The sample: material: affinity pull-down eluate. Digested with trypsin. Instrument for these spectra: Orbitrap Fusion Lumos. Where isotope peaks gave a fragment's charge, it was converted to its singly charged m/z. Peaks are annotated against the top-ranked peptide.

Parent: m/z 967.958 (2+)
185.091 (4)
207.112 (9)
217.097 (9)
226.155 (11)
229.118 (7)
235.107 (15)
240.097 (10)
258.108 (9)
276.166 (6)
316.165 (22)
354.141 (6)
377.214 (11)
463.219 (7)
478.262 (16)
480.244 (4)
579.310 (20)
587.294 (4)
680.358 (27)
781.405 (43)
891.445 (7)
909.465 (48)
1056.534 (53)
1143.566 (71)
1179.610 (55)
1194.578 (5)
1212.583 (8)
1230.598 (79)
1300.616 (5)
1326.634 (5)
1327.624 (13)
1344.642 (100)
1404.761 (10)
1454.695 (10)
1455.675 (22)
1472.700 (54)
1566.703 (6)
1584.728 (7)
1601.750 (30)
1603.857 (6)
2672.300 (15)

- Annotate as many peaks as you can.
  a2+ (207.112) | b2-H2O+ (217.097) | int VE (229.118) | b2+ (235.107) | int EQ-H2O (240.097) | int EQ (258.108) | y2+ (276.166) | b3-H2O+ (316.165) | y3+ (377.214) | b4+ (463.219) | y4+ (478.262) | y5+ (579.310) | y6+ (680.358) | y7+ (781.405) | y8-H2O+ (891.445) | y8+ (909.465) | y9+ (1056.534) | y10+ (1143.566) | y11-H2O+ (1212.583) | y11+ (1230.598) | y12-H2O+ (1326.634) | y12-NH3+ (1327.624) | y12+ (1344.642) | y13-H2O+ (1454.695) | y13-NH3+ (1455.675) | y13+ (1472.700) | y14-NH3+ (1584.728) | y14+ (1601.750)

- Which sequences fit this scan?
  FSVEQNSSFQTTTTTTR
Probability: 0.99

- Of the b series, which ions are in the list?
  b2 and b4.

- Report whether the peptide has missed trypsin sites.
  Missed sites: 0.